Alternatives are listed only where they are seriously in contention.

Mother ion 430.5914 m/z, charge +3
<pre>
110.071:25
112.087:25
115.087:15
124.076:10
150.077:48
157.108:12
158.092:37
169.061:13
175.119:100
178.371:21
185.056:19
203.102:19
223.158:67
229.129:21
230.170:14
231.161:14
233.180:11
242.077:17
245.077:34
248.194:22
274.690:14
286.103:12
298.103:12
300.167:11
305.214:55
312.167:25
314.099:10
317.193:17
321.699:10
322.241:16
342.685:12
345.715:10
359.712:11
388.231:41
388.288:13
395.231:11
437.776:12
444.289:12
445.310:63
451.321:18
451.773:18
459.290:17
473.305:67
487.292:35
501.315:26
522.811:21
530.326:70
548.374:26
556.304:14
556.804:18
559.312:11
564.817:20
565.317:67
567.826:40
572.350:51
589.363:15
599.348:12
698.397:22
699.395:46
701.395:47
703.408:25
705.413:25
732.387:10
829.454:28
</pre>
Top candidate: (+304.21)-RQEALAAAR (prob. 70%) or (+304.21)-RQEAIAAAR (prob. 30%)
I/L variants: identical fragment masses.
Measured neutral mass: 1288.752 Da
Peak annotations (best match):
mz,ion
112.087,imm R-NH3
157.108,y1-H2O
158.092,y1-NH3
175.119,y1
229.129,y2-NH3
231.161,b1++
300.167,y3-NH3
305.214,intact tag
317.193,y3
342.685,y7-NH3++
359.712,b3++
388.231,y4
395.231,b4++
451.773,b5++
487.292,b6++
501.315,y5
522.811,b7++
572.350,y6
701.395,y7
829.454,y8

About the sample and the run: This sample is of Mus musculus origin. The sample: material: pancreas tissue; extract: phosphopeptide enrichment (Fe-NTA). Proteins were digested with trypsin. These are HCD spectra acquired on Orbitrap Fusion Lumos.